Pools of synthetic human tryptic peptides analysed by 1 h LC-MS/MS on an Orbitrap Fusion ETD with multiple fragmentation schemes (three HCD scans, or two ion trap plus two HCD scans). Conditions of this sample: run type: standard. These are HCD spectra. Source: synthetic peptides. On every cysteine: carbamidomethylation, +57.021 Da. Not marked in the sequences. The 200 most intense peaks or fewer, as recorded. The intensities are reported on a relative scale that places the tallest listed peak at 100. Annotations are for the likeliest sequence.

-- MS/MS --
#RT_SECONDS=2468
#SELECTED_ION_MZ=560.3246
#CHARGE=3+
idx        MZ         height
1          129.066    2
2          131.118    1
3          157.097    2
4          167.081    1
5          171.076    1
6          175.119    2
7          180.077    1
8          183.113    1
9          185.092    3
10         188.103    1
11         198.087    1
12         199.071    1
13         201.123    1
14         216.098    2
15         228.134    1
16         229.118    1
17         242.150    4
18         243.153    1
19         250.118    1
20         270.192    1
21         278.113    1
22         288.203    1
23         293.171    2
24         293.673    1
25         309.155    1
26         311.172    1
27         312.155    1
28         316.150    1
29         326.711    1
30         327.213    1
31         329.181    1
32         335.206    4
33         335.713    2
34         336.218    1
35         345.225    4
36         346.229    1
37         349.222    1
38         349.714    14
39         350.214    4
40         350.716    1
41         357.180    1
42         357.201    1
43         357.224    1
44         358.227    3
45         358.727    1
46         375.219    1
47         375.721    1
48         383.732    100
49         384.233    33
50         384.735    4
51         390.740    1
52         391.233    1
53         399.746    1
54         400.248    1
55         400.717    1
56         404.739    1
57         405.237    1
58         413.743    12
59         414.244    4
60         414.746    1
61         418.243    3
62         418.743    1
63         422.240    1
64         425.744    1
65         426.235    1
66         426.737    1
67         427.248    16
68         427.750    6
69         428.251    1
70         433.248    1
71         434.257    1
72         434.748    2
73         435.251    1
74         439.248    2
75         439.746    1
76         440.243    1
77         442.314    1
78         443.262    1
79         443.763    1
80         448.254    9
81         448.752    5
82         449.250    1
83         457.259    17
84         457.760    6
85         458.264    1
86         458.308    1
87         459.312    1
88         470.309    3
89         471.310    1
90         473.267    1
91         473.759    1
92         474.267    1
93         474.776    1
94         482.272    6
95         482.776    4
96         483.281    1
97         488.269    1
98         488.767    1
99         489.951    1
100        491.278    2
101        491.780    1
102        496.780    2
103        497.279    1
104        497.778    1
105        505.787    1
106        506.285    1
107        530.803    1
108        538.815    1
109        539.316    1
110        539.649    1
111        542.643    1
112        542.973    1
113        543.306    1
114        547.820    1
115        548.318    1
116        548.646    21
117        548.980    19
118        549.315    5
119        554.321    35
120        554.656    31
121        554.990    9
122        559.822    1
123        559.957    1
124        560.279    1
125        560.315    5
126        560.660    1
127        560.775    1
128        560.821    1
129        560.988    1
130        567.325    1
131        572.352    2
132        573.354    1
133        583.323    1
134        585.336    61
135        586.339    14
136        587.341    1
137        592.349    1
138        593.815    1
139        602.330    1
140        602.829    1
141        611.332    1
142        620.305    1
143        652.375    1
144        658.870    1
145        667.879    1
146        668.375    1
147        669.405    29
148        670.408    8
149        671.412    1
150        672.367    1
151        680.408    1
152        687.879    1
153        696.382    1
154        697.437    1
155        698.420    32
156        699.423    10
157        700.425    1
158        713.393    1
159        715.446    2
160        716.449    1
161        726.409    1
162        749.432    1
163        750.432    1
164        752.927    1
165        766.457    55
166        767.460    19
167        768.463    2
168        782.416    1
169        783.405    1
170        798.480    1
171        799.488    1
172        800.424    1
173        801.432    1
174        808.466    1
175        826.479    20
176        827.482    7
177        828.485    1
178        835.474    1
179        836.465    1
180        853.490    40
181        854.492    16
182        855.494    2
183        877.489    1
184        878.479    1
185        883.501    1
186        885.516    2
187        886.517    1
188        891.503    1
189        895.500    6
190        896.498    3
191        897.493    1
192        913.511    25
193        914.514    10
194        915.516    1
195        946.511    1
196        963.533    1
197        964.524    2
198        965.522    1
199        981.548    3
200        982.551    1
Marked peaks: 157.097 = internal-SP-CO, 167.081 = internal-SP-H2O, 175.119 = y1, 183.113 = internal-LS-H2O, 185.092 = internal-SP, 188.103 = internal-QS-CO, 198.087 = internal-QS-H2O, 201.123 = internal-LS, 216.098 = internal-QS, 228.134 = internal-NI, 229.118 = internal-LD, 242.150 = internal-IQ, 243.153 = internal-IQ isotope, 270.192 = b2, 288.203 = y2, 293.171 = b5(2+), 293.673 = b5(2+) isotope, 309.155 = internal-PPN, 311.172 = internal-IQS-H2O, 316.150 = internal-SLD, 327.213 = y3-H2O, 329.181 = internal-IQS, 335.206 = y6(2+), 345.225 = y3, 346.229 = y3 isotope, 349.714 = b6(2+), 350.214 = b6(2+) isotope, 350.716 = b6(2+) 2nd isotope, 357.180 = internal-DIQ, 357.224 = b3, 375.219 = y7-NH3(2+), 375.721 = y7-NH3(2+) isotope, 383.732 = y7(2+), 384.233 = y7(2+) isotope, 384.735 = y7(2+) 2nd isotope, 404.739 = b7-H2O(2+), 405.237 = b7-H2O(2+) isotope, 413.743 = b7(2+), 414.244 = b7(2+) isotope, 414.746 = b7(2+) 2nd isotope, 418.243 = y8-H2O(2+), 418.743 = y8-H2O(2+) isotope, 422.240 = internal-PPNI, 426.235 = internal-IQSP, 427.248 = y8(2+), 427.750 = y8(2+) isotope, 428.251 = y8(2+) 2nd isotope, 442.314 = a4, 448.254 = b8-H2O(2+), 448.752 = b8-H2O(2+) isotope, 449.250 = b8-H2O(2+) 2nd isotope, 457.259 = b8(2+), 457.760 = b8(2+) isotope, 458.264 = b8(2+) 2nd isotope, 458.308 = y4, 459.312 = y4 isotope, 470.309 = b4, 471.310 = b4 isotope, 482.272 = y9-H2O(2+), 482.776 = y9-H2O(2+) isotope, 483.281 = y9-H2O(2+) 2nd isotope, 491.278 = y9(2+), 491.780 = y9(2+) isotope, 496.780 = b9-H2O(2+), 497.279 = b9-H2O(2+) isotope, 497.778 = b9-H2O(2+) 2nd isotope, 505.787 = b9(2+), 506.285 = b9(2+) isotope, 538.815 = y10-H2O(2+), 539.316 = y10-H2O(2+) isotope, 547.820 = y10(2+), 567.325 = b5-H2O, 572.352 = y5, 573.354 = y5 isotope, 585.336 = b5, 586.339 = b5 isotope, 587.341 = b5 2nd isotope, 592.349 = internal-PPNIGL, 602.330 = b11-H2O(2+), 602.829 = b11-H2O(2+) isotope, 611.332 = b11(2+), 652.375 = y6-NH3, 658.870 = b12-H2O(2+), 667.879 = b12(2+), 668.375 = b12(2+) isotope, 669.405 = y6, 670.408 = y6 isotope, 671.412 = y6 2nd isotope, 680.408 = b6-H2O, 687.879 = b13-NH3(2+), 696.382 = b13(2+), 698.420 = b6, 699.423 = b6 isotope, 700.425 = b6 2nd isotope, 749.432 = y7-NH3, 750.432 = y7-NH3 isotope, 752.927 = b14(2+), 766.457 = y7, 767.460 = y7 isotope, 768.463 = y7 2nd isotope, 798.480 = a7, 799.488 = a7 isotope, 808.466 = b7-H2O, 826.479 = b7, 827.482 = b7 isotope, 828.485 = b7 2nd isotope, 835.474 = y8-H2O, 836.465 = y8-NH3, 853.490 = y8, 854.492 = y8 isotope, 855.494 = y8 2nd isotope, 885.516 = a8, 886.517 = a8 isotope, 895.500 = b8-H2O, 896.498 = b8-H2O isotope, 913.511 = b8, 914.514 = b8 isotope, 915.516 = b8 2nd isotope, 963.533 = y9-H2O, 964.524 = y9-NH3, 965.522 = y9-NH3 isotope, 981.548 = y9, 982.551 = y9 isotope
Possible identities:
- RLSLDIQSPPNIGLR (0.99)
PTMs: none
Molecular formula: C73H127N23O22
Calculated monoisotopic mass: 1677.9526 Da
Backbone bonds with an ion: 13 of 14
Order taken from the database: R1-L2